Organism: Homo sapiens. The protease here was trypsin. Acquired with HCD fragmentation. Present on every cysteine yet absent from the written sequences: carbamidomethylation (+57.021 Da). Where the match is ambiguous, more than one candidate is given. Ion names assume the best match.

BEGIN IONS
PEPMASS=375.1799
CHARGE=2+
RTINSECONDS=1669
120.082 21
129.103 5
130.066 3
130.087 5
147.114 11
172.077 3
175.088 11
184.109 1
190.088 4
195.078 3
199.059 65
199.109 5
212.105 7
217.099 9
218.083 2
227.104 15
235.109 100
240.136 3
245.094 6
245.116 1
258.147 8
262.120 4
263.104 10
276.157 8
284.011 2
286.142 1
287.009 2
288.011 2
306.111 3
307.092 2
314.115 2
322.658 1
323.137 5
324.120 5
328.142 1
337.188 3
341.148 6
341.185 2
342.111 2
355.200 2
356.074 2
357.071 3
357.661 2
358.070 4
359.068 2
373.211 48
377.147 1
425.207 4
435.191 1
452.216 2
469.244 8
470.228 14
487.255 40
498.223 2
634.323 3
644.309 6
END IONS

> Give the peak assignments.
- y1, 147.114
- y2, 276.157
- y3, 373.211
- y4, 487.255
- y5, 634.323
- b2, 263.104
- b3, 377.147
- y1-H2O, 129.103
- y1-NH3, 130.087
- y2-H2O, 258.147
- y3-H2O, 355.200
- y4-H2O, 469.244
- y4-NH3, 470.228
- b2-H2O, 245.094
- a2, 235.109
- int. NP-CO, 184.109
- int. PE-CO, 199.109
- int. NP, 212.105
- int. PE, 227.104
- int. FN, 262.120
- int. NPE-H2O, 323.137
- int. NPE, 341.148
- immonium F, 120.082

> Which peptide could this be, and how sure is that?
DFNPEK (0.99)

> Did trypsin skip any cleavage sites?
Missed cleavages: none.

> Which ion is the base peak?
m/z 235.109 represents a2, namely the first 2 residues (DF), charge 1+, minus CO.

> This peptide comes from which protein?
DENN domain-containing protein 10 (DENND10, Q8TCE6), residues 96 to 101 (not unique: other genes encoding it, 2).

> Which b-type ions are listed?
b2 and b3.